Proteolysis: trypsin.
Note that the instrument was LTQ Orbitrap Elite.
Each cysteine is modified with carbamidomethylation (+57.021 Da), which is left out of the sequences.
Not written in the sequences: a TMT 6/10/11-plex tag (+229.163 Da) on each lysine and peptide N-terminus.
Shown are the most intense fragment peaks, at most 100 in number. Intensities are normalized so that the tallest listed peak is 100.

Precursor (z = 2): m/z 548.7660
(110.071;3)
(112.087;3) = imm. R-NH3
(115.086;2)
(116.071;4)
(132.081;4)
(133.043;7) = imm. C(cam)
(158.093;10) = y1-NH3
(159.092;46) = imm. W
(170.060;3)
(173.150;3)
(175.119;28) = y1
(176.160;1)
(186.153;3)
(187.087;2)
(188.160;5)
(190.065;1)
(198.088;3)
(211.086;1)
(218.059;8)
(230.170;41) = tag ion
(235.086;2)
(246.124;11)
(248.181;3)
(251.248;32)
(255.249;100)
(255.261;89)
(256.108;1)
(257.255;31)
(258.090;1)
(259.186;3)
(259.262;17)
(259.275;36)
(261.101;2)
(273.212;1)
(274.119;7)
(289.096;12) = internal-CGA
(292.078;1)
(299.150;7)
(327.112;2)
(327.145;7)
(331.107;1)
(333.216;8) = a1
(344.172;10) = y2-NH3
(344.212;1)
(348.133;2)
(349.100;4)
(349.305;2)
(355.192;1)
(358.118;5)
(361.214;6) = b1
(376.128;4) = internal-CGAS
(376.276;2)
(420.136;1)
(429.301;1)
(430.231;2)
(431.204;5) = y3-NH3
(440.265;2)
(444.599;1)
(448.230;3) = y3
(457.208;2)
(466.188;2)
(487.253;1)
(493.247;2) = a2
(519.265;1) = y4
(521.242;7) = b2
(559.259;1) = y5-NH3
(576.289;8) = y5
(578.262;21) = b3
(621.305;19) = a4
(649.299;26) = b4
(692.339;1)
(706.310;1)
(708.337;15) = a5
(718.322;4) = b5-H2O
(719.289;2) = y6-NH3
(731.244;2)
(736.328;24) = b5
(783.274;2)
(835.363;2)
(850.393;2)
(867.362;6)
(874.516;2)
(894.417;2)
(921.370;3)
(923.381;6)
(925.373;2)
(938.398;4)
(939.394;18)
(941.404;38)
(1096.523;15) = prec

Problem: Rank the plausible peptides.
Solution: MCGASWR
P(correct): 0.99

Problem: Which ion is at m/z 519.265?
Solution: m/z 519.265 corresponds to y4, i.e. the last 4 residues (ASWR), charge 1+.